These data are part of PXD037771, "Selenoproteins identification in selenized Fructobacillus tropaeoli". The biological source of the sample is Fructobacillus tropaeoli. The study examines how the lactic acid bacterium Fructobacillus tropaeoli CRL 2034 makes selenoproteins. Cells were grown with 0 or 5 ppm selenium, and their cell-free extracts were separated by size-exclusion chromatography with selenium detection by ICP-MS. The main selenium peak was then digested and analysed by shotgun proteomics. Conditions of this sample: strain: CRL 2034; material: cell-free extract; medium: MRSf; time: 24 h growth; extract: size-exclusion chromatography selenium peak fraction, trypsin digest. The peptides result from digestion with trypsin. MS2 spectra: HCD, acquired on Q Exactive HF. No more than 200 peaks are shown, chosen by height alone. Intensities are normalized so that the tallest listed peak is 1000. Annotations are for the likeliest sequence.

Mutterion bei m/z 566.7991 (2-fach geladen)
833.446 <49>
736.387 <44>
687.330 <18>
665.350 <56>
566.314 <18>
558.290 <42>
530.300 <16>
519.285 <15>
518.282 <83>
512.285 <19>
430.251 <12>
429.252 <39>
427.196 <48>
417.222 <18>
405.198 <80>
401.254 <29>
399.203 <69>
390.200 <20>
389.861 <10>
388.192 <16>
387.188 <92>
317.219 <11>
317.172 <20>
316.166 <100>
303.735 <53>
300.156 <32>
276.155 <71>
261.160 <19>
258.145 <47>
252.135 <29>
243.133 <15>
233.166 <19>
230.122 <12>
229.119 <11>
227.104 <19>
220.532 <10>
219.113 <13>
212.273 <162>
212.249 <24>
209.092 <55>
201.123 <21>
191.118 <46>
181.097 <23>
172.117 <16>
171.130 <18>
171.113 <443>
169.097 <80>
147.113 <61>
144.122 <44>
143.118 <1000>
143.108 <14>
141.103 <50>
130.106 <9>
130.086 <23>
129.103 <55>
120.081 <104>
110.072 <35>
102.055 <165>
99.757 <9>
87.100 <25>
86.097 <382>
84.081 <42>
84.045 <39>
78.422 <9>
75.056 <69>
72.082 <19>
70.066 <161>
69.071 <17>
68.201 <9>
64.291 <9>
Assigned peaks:
70.066: Imm-P
84.045: Imm-E-H2O
84.081: Imm-K-NH3
86.097: Imm-L/I
87.100: Imm-L/I M+1
102.055: Imm-E
120.081: Imm-F
129.103: y1-H2O
130.086: y1-NH3
130.106: y1-H2O M+1
141.103: internal PA-CO
143.118: a2
144.122: a2 M+1
147.113: y1
169.097: internal PA
171.113: b2
172.117: b2 M+1
191.118: internal AF-CO
209.092: internal EP-H2O
219.113: internal AF
227.104: internal EP
233.166: internal FI-CO
243.133: internal IE
258.145: y2-H2O
261.160: internal FI
276.155: y2
300.156: b3
316.166: internal PAF
317.172: internal PAF M+1
387.188: y3-H2O
388.192: y3-H2O M+1
390.200: internal FIE
405.198: y3
417.222: y7²⁺
429.252: internal PAFI
430.251: internal PAFI M+1
518.282: y4
519.285: y4 M+1
558.290: p-NH3²⁺
665.350: y5
736.387: y6
833.446: y7
Putative peptide: GIEPAFIEEK (99%)
PTMs: none | Calculated monoisotopic mass: 1131.5812 Da | Backbone bonds with an ion: 8 of 9 | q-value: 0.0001 | Source protein: Acetylornithine deacetylase/Succinyl-diaminopimelate desuccinylase or related deacylase (ArgE) (FTRO_0013150, A0A3F3H6M6) | Location: 354-363